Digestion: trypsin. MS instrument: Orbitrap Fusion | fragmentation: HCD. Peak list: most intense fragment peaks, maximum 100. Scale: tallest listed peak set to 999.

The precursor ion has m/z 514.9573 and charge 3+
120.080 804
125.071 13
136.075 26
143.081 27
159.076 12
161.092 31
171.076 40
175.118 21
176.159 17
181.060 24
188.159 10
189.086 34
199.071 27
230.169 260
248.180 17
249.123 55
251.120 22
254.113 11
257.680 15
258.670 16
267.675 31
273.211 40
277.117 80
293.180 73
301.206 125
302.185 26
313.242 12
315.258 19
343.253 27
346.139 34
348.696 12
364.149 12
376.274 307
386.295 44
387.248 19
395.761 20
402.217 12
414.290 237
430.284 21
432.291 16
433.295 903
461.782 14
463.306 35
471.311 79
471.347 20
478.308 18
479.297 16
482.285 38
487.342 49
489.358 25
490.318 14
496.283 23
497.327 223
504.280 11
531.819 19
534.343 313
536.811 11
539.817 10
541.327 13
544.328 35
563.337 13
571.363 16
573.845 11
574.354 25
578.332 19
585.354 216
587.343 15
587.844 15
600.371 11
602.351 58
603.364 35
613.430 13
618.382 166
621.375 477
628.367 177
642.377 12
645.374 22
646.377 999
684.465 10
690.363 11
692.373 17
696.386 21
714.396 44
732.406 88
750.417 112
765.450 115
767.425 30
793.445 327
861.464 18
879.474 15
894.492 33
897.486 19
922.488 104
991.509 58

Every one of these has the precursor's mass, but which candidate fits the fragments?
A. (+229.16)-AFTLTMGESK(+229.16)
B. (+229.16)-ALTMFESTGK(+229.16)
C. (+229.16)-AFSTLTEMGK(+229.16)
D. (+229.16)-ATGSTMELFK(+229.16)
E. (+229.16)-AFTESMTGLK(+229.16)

B, which is (+229.16)-ALTMFESTGK(+229.16). How many b and y ions does each candidate match? 4 for A, 12 for B, 3 for C, 2 for D and 3 for E.

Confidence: very high
Matched peaks: 120.08 = immonium F | 159.08 = TG internal | 161.09 = ST-CO internal | 171.08 = ST-H2O internal | 189.09 = ST internal | 230.17 = intact tag | 249.12 = FE-CO internal | 258.67 = y3-H2O++ | 267.68 = y3++ | 273.21 = a1 | 277.12 = FE internal | 301.21 = b1 | 302.19 = y4-H2O++ | 346.14 = FES-H2O internal | 364.15 = FES internal | 376.27 = y1 | 386.30 = a2 | 414.29 = b2 | 433.30 = y2 | 487.34 = a3 | 497.33 = b3-H2O | 534.34 = y3 | 603.36 = y4-H2O | 618.38 = a4 | 621.38 = y4 | 628.37 = b4-H2O | 646.38 = b4 | 732.41 = y5-H2O | 750.42 = y5 | 765.45 = a5 | 793.45 = b5 | 879.47 = y6-H2O | 894.49 = a6 | 897.49 = y6 | 922.49 = b6 | 991.51 = b7-H2O